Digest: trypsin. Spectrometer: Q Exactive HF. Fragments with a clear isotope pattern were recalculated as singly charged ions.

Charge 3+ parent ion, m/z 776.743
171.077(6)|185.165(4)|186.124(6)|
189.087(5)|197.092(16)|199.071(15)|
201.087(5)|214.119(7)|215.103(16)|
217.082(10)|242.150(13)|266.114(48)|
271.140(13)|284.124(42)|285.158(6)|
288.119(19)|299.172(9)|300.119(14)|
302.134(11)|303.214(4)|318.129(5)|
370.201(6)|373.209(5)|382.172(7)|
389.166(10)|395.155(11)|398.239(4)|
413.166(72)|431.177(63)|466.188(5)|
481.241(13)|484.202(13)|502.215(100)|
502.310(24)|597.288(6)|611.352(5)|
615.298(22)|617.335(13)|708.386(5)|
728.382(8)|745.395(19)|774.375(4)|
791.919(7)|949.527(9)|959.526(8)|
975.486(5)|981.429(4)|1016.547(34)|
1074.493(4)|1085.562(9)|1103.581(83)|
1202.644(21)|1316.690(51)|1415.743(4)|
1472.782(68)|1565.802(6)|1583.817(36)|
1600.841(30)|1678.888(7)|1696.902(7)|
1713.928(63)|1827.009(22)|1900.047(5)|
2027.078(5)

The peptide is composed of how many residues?
Residues: 22.

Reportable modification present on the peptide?
Yes. Mods: acetylation on the N-terminus.

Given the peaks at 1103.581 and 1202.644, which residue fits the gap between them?
The match is valine (V): gap 99.063, residue mass 99.068.

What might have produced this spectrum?
(ac)-ATSEAILQGVNVSGTIQDAQRK
Match confidence: confident

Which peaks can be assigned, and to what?
b5 (502.215), y10 (1103.581), b4-H2O (413.166), y14 (1472.782), b4 (431.177), y16 (1713.928), y12 (1316.690), b3-H2O (284.124), b16 (1583.817), y9 (1016.547), y15 (1600.841), y4 (502.310), y17 (1827.009), b6 (615.298), y11 (1202.644), y6 (745.395), SEA internal (288.119), b2 (215.103), b2-H2O (197.092), SE-H2O internal (199.071), TSE-H2O internal (300.119), b5-H2O (484.202), LQ internal (242.150), GVN internal (271.140), y5 (617.335), b3 (302.134), SE internal (217.082), TSEA internal (389.166), y18++ (949.527), y10-H2O (1085.562), LQG internal (299.172), y8 (959.526), b7 (728.382), y15-H2O++ (791.919), VN internal (214.119), y16-NH3 (1696.902), VN-CO internal (186.124), QGV internal (285.158), TS-H2O internal (171.077), b6-H2O (597.288), TSE internal (318.129), y13++ (708.386), TS internal (189.087), EA internal (201.087), y19 (2027.078), y2 (303.214), LQGV internal (398.239)

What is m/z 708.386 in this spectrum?
The signal at m/z 708.386 is annotated y13++: the last 13 residues (VNVSGTIQDAQRK), charge 2+.